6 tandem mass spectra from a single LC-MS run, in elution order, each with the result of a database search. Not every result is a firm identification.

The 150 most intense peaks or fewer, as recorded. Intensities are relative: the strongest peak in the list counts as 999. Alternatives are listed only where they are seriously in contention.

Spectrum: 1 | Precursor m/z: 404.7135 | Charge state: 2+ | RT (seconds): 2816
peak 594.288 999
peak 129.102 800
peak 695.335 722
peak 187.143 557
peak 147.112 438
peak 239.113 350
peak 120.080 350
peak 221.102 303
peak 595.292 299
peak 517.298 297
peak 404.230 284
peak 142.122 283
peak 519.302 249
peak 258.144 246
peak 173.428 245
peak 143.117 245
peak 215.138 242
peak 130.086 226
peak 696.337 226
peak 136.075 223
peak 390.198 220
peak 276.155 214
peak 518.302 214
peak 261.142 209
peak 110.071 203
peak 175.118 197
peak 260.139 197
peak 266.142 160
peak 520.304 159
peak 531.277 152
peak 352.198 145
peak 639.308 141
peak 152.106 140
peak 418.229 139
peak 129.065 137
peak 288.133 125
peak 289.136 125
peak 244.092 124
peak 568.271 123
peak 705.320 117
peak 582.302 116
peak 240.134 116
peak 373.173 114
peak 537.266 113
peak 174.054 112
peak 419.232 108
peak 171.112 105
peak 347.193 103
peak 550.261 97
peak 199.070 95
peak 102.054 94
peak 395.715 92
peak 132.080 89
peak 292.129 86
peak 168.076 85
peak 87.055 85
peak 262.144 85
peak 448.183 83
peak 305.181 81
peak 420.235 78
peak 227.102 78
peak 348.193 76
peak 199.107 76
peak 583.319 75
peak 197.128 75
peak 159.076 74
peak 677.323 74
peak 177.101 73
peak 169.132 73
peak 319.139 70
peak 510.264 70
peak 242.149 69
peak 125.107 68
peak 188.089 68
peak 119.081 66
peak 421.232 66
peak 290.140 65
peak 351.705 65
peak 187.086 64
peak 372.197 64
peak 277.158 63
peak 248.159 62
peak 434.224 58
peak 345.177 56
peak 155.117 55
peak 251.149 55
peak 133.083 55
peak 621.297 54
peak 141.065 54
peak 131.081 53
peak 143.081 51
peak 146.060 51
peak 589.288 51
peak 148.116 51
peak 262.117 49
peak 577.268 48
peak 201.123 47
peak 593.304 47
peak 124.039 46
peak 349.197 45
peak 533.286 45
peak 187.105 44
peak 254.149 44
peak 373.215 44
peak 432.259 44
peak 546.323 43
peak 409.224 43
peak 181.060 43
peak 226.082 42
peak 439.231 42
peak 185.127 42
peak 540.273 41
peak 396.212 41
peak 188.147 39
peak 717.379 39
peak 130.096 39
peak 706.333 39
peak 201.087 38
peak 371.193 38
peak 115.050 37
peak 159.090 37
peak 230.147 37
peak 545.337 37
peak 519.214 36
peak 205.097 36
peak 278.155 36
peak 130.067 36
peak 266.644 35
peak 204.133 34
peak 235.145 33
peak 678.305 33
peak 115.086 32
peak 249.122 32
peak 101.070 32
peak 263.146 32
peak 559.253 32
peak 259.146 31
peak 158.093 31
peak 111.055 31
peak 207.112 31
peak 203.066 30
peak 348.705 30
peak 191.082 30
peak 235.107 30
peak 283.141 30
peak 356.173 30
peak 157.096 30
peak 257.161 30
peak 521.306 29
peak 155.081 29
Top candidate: LTGFNEK
Probability correct: 95%
Formula: C36H57N9O12 | Matched intensity: 38% | Organism: [Clostridium] asparagiforme | Neutral mass: 807.412 Da
Ion assignments: 87.055: N immonium, 102.054: E immonium, 120.080: F immonium, 129.102: y1-H2O, 130.086: y1-NH3, 147.112: y1, 148.116: y1 iso1, 187.143: a2, 188.147: a2 iso1, 197.128: b2-H2O, 215.138: b2, 254.149: b3-H2O, 258.144: y2-H2O, 259.146: y2-H2O iso1, 276.155: y2, 277.158: y2 iso1, 319.139: int GFN, 373.173: y3-NH3, 390.198: y3, 448.183: int GFNE, 537.266: y4, 594.288: y5, 595.292: y5 iso1, 677.323: y6-H2O, 678.305: y6-NH3, 695.335: y6, 696.337: y6 iso1

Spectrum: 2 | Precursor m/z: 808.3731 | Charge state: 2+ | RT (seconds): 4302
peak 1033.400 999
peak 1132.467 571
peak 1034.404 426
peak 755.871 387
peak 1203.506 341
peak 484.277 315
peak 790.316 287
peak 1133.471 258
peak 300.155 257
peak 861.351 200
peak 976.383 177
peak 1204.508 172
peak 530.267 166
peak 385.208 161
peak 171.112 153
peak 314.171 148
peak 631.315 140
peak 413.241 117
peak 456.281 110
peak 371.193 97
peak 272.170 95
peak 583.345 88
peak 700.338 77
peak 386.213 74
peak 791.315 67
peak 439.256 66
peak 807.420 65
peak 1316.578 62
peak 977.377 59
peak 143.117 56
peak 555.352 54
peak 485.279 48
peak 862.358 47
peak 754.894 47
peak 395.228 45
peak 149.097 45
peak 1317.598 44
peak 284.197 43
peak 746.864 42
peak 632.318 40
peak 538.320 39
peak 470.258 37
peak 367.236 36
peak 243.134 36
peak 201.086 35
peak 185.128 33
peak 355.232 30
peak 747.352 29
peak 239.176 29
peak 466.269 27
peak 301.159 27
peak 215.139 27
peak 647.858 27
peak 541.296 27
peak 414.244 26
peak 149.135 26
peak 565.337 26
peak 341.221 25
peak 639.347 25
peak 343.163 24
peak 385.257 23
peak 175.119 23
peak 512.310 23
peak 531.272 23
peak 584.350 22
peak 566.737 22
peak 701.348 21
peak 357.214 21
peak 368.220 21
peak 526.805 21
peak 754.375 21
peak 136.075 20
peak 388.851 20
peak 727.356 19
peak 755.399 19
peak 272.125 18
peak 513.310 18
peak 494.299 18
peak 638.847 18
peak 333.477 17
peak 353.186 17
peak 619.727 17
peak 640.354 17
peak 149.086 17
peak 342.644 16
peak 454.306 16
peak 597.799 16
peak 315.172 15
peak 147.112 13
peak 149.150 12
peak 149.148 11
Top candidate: no peptide assigned
Neutral mass: 1614.732 Da

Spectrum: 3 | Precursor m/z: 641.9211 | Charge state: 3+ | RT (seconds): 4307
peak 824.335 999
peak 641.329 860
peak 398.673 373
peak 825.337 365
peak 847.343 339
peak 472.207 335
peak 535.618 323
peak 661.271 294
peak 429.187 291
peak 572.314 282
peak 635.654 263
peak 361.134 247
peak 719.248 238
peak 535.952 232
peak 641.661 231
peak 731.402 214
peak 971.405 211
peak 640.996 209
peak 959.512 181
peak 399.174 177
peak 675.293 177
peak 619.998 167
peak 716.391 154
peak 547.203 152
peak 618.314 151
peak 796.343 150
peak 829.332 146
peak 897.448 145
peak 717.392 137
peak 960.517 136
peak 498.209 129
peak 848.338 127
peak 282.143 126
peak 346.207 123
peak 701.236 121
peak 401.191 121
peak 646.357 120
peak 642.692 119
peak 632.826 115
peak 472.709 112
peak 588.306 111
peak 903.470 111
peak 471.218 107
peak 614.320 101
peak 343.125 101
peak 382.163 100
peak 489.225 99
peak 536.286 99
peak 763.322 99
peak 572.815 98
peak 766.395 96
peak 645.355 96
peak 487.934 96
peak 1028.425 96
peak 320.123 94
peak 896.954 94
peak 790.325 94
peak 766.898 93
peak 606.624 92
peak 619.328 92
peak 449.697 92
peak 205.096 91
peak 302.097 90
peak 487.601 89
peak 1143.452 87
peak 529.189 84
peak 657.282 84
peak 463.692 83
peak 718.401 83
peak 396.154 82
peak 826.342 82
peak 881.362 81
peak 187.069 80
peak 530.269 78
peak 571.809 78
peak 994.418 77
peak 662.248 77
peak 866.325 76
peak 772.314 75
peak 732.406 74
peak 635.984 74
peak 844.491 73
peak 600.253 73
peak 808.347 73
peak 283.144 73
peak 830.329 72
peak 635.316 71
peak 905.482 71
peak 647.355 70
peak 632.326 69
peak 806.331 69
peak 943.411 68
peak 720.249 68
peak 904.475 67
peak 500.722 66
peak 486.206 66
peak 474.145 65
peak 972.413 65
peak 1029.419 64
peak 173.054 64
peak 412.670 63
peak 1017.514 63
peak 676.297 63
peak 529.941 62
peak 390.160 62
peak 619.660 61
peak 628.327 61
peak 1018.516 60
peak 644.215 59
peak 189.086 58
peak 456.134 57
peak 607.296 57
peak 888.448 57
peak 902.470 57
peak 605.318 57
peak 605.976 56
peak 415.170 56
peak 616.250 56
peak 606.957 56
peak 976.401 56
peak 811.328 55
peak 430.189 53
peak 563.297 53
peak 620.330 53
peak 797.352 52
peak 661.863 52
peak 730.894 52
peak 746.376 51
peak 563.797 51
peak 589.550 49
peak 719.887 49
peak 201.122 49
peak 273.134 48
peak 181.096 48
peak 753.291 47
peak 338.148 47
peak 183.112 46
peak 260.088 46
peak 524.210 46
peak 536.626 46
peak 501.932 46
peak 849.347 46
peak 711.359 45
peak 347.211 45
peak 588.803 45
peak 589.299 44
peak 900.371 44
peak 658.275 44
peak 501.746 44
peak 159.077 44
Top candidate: no confident match
Neutral mass: 1922.741 Da
Part of the spectrum fits: KGEDVVM(+15.99)KNWAAIDAGAK, 3+, precursor 640.33. Ions: 346.207: y4, 628.327: b6, 645.355: y7, 716.391: y8, 902.470: y9

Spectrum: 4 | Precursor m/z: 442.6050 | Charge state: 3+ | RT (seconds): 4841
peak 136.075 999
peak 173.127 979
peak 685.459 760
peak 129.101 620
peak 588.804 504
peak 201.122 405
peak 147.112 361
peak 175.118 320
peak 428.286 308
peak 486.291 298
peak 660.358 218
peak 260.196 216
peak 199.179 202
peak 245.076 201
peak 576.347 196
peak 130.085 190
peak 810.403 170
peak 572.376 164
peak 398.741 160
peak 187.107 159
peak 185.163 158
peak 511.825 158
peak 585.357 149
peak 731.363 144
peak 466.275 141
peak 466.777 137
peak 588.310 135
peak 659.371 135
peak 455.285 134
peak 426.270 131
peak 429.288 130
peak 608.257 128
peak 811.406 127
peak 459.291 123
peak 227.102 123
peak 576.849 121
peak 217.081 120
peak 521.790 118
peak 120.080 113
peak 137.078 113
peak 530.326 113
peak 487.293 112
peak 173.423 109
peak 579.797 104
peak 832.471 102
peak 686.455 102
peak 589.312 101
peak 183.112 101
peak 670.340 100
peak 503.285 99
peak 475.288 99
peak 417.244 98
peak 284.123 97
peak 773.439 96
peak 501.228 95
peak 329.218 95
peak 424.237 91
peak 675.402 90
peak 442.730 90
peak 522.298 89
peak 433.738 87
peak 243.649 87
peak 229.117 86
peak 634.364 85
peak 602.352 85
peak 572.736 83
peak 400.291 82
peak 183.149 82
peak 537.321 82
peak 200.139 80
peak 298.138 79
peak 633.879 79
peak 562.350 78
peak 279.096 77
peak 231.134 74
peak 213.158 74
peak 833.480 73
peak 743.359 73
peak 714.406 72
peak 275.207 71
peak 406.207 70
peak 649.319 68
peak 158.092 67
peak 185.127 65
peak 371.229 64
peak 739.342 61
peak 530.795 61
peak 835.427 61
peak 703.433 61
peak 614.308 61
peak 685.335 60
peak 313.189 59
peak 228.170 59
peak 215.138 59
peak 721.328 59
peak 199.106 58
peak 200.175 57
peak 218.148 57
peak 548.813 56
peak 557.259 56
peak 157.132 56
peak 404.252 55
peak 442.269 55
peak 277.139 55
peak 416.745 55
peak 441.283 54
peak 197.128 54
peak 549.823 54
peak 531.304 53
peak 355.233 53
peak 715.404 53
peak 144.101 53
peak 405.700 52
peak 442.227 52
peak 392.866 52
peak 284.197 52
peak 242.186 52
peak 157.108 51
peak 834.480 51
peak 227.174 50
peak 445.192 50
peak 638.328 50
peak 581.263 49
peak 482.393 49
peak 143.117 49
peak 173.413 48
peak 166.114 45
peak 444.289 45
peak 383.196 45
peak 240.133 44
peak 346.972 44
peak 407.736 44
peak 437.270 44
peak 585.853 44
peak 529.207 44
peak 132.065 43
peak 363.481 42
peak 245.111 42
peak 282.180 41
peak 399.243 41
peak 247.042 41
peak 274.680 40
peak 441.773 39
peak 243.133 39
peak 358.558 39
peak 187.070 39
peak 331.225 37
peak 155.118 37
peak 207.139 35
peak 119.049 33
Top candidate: RRQLIELLER
Probability correct: 85%
Formula: C57H104N20O16 | Matched intensity: 11% | Neutral mass: 1324.793 Da
Ion assignments: 157.108: b2++, 158.092: y1-NH3, 175.118: y1, 398.741: b6++, 399.243: b6++ iso1, 417.244: y3, 424.237: b3-NH3, 455.285: b7++, 511.825: b8++, 530.326: y4, 537.321: b4-NH3, 576.347: b9++, 576.849: b9++ iso1, 585.357: y9++, 585.853: y9++ iso1, 659.371: y5

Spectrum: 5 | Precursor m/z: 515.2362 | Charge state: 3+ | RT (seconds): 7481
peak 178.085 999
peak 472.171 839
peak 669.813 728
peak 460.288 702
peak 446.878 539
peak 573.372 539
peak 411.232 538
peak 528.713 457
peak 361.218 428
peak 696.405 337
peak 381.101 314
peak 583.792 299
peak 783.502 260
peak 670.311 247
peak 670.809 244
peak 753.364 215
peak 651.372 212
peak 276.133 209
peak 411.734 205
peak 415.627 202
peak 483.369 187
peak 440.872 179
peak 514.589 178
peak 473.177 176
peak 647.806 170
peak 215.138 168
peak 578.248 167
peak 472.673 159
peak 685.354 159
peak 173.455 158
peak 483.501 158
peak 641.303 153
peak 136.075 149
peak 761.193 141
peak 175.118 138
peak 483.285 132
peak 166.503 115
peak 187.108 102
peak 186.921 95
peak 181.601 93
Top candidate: unidentified
Neutral mass: 1542.687 Da

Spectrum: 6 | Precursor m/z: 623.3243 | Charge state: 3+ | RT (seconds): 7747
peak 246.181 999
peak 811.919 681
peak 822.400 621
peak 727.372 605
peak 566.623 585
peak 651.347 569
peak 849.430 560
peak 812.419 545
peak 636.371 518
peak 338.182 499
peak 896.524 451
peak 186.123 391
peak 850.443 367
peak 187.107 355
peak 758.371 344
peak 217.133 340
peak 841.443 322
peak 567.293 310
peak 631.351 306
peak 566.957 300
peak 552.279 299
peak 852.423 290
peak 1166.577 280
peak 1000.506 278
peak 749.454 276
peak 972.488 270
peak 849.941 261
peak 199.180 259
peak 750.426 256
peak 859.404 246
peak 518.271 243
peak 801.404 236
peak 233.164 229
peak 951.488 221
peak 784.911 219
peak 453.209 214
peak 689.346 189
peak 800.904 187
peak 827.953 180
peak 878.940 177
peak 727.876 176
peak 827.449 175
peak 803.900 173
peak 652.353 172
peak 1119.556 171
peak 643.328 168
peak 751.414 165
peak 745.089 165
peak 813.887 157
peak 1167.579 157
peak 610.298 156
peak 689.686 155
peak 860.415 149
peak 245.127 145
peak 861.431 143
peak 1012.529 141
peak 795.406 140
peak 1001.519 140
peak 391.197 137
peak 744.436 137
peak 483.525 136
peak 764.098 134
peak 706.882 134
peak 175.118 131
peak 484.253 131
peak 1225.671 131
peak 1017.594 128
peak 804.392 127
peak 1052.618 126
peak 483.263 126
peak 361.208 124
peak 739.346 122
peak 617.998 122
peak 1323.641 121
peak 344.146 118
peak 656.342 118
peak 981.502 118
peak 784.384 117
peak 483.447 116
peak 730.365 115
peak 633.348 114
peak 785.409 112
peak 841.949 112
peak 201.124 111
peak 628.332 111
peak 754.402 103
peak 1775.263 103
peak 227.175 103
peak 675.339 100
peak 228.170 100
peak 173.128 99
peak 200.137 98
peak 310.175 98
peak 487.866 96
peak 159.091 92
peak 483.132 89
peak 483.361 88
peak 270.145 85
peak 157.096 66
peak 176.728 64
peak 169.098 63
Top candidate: AVPFSSISQVLEHYYK
Probability correct: 99%
Formula: C88H130N20O25 | Matched intensity: 21% | Organism: [Clostridium] asparagiforme | Neutral mass: 1866.951 Da
Ion assignments: 310.175: y2, 484.253: b5-H2O, 566.623: y14+++, 566.957: y14+++ iso1, 567.293: y14+++ iso2, 610.298: y4, 675.339: y11-NH3++, 727.372: y12++, 727.876: y12++ iso1, 739.346: y5, 800.904: y13++, 801.404: y13++ iso1, 849.430: y14++, 852.423: y6, 861.431: b15++, 951.488: y7, 1166.577: y9, 1167.579: y9 iso1

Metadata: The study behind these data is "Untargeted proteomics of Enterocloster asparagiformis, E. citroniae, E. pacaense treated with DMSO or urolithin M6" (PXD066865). The sample: material: cell lysate; treatment: vehicle (DMSO); time: 4 h. The digestion used trypsin. Instrument: Orbitrap Fusion.